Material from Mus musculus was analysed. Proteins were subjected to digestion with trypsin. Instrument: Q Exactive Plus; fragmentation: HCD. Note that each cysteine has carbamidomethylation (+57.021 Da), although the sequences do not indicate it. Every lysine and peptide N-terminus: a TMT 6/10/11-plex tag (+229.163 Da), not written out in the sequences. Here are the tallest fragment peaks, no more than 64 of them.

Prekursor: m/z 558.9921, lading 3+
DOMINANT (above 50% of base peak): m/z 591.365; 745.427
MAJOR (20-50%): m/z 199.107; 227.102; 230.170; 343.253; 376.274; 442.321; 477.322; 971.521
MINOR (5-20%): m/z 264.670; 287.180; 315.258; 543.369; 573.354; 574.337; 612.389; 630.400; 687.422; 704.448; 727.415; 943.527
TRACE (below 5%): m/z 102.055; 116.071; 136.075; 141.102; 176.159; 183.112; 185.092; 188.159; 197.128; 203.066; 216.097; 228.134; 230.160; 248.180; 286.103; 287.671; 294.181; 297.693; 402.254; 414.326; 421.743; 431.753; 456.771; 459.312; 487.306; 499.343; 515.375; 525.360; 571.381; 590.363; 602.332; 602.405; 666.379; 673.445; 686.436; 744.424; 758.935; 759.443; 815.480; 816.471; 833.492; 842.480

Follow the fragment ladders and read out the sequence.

The precursor ion at m/z 558.9921 carries charge 3+, so its neutral mass is 1673.954 Da.

y-ion series, C-terminus onward, starting at 19.018 (water plus a proton):
y1 376.274: +357.256 = K(+229.16)
y2 477.322: +101.048 = T
y3 591.365: +114.043 = N
y4 704.448: +113.083 = L/I
y5 833.492: +129.044 = E
From the end of the y ladder to the whole peptide (MH+): 841.47 = a gap that this step does not resolve

b-ion ladder, read starting at the N-terminus, from a single proton (1.007):
b1 343.253: +342.246 = L/I with the terminal +229.16
b2 442.321: +99.068 = V
b3 543.369: +101.048 = T
b4 630.400: +87.031 = S
b5 745.427: +115.027 = D
b6 842.480: +97.053 = P
b7 971.521: +129.041 = E

Peptide matched to the spectrum: LVTSDPEINTK, computed mass 1673.961 Da. Caveat: nothing in these steps tells L from I.

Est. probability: 0.99
Interpreted peaks: 102.055 imm E | 199.107 internal PE-CO | 203.066 internal SD | 216.097 internal NT | 227.102 internal PE | 228.134 internal IN | 230.160 y2-H2O++ | 230.170 intact tag | 287.180 y3-H2O++ | 287.671 y3-NH3++ | 315.258 a1 | 343.253 b1 | 376.274 y1 | 414.326 a2 | 442.321 b2 | 456.771 y6-H2O++ | 459.312 y2-H2O | 477.322 y2 | 515.375 a3 | 525.360 b3-H2O | 543.369 b3 | 573.354 y3-H2O | 574.337 y3-NH3 | 591.365 y3 | 602.405 a4 | 612.389 b4-H2O | 630.400 b4 | 686.436 y4-H2O | 687.422 y4-NH3 | 704.448 y4 | 727.415 b5-H2O | 745.427 b5 | 815.480 y5-H2O | 816.471 y5-NH3 | 833.492 y5 | 842.480 b6 | 943.527 a7 | 971.521 b7